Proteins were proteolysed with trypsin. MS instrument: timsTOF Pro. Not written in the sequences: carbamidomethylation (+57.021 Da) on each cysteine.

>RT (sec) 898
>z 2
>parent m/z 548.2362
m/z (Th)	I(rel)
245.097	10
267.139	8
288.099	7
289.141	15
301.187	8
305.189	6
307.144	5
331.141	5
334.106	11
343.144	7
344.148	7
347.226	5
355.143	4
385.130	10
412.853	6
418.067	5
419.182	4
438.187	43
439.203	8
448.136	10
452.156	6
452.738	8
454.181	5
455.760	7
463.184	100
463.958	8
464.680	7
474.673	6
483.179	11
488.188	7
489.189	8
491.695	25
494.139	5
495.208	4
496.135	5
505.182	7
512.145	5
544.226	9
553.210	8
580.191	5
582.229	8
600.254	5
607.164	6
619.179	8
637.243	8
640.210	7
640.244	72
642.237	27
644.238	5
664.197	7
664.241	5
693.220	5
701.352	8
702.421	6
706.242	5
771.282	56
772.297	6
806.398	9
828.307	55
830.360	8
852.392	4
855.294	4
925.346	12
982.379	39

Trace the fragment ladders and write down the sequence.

With a charge of 2+, the precursor at m/z 548.2362 amounts to 1094.458 Da as a neutral molecule.

Take water plus a proton (19.018) as the start and read the y series from the C-terminus:
y2 307.144: +288.126 = a gap consistent with C(+57.02) + K
y3 438.187: +131.043 = M
y4 553.210: +115.023 = D
y5 640.244: +87.034 = S
y6 771.282: +131.038 = M
y7 828.307: +57.025 = G
y9 982.379: +154.072 = a gap consistent with G + P
Subtract the last y ion from the whole peptide (MH+): 113.09 = L/I

These singly charged ions give only part of the sequence: L<gap 154.072>GMSDM<gap 288.126>. L = Leu or Ile.

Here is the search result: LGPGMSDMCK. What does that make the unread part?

154.072: GP, 154.074 by calculation
288.126: C(cam)K, 288.126 by calculation
The peptide's calculated mass is 1094.456 Da.

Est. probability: 99%
Labelled peaks:
- y2+, 307.144
- y3+, 438.187
- y4+, 553.210
- y5+, 640.244
- y6+, 771.282
- y7+, 828.307
- y8++, 463.184
- y9+, 982.379
- y9++, 491.695
- y8-H2O++, 454.181
- y9-NH3++, 483.179
- int. MSD, 334.106
- int. GPGM, 343.144
- int. SDMC, 494.139